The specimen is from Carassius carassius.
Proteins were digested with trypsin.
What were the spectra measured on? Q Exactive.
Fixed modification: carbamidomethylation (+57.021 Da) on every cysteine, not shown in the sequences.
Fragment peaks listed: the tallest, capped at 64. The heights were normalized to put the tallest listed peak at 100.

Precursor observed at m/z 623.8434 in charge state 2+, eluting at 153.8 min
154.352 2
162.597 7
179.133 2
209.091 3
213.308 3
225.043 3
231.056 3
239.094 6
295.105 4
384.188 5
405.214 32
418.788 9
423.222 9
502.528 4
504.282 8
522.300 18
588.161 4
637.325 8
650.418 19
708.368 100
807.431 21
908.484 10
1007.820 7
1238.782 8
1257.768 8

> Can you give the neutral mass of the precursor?
The m/z less the proton mass (1.00728), all multiplied by 2, is 1245.672 Da.

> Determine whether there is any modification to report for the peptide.
No.

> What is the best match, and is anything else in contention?
1. QPITVADFISR [confident]

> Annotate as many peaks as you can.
[(209.09, "b2-NH3"), (423.22, "b4-NH3"), (504.28, "y4-H2O"), (522.30, "y4"), (637.33, "y5"), (708.37, "y6"), (807.43, "y7"), (908.48, "y8")]

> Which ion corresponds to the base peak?
The annotation at m/z 708.368 is y6, which stands for the last 6 residues (ADFISR), charge 1+.